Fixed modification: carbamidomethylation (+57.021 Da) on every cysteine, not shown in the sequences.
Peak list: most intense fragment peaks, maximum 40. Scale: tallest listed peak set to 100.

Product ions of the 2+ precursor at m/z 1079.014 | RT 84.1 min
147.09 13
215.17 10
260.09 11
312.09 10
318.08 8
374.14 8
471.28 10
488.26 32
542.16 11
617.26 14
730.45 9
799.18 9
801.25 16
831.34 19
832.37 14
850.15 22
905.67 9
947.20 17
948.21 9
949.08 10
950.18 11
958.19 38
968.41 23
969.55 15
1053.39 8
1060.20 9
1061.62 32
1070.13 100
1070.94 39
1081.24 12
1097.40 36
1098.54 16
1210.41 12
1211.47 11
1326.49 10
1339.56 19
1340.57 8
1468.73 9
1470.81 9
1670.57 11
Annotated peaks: {"147.09": "y1", "260.09": "y2", "374.14": "y3", "488.26": "y4", "617.26": "y5", "730.45": "y6", "831.34": "y7", "968.41": "y8", "1097.40": "y9", "1210.41": "y10", "1339.56": "y11", "1468.73": "y12", "799.18": "y13(2+)", "850.15": "y14(2+)", "958.19": "y16(2+)", "947.20": "b8", "1326.49": "b11", "312.09": "b3-H2O", "542.16": "b5-H2O", "801.25": "b7-NH3", "215.17": "a2", "1070.13": "precursor-H2O(2+)", "948.21": "b8 iso1", "969.55": "y8 iso1", "1098.54": "y9 iso1", "1211.47": "y10 iso1", "1340.57": "y11 iso1"}
Best candidate: ELSETEEEIEHTLENNLK
Probability: 99%
Chemical formula: C90H145N23O38
Share of listed intensity explained: 74%
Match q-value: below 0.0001
Protein: PRC-barrel domain-containing protein (HMPREF0389_00412, D6GS56)
Protein positions: 239-256
Organism: Filifactor alocis
Residues whose order the peaks leave open: E1-L2, S3-E4

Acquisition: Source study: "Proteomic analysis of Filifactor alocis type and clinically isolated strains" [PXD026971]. The sample derives from Filifactor alocis. Conditions of this sample: material: cells; medium: fastidious anaerobe agar; time: 3 days; extract: tryptic digest (PreOmics iST). Enzyme used for proteolysis: trypsin. The instrument was Orbitrap Fusion, and the fragmentation method was HCD. Fragment masses are of low resolution, good to about 0.5 m/z.